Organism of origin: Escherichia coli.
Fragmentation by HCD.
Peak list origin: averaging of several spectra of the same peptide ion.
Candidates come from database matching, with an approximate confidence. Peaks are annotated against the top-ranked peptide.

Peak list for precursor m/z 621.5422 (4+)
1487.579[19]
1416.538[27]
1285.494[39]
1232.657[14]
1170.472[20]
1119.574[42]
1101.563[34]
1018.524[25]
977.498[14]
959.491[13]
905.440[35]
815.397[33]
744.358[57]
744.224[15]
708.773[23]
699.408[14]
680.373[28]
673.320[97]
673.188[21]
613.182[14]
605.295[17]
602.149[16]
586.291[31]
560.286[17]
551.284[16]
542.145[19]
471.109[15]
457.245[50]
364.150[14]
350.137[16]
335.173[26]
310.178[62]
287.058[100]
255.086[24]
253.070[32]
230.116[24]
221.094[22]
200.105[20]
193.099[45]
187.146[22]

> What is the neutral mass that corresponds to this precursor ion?
It is 2482.140 Da, since (m/z − 1.00728) × 4 gives that value.

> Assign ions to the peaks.
310.178 y2+; 457.245 y3+; 586.291 y4+; 673.320 y5+; 744.358 y6+; 815.397 y7+; 200.105 b3+; 605.295 b6+; 905.440 b9+; 1018.524 b10+; 1119.574 b11+; 560.286 b11++; 1232.657 b12+; 1101.563 b11-H2O+; 551.284 b11-H2O++; 193.099 int. GY-CO; 221.094 int. GY; 230.116 int. AAS; 350.137 int. GYE; 364.150 int. SEF

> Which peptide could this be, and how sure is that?
#1 AAGYELGKDITLAM(ox)DCAASEFYK	99%

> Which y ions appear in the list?
y2, y3, y4, y5, y6 and y7.

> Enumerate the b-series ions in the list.
b3, b6, b9, b10, b11 and b12.

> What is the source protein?
Enolase (eno, P0A6P9), residues 232 to 254.

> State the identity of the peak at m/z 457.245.
What appears at m/z 457.245 is y3+, namely the last 3 residues (FYK), charge 1+.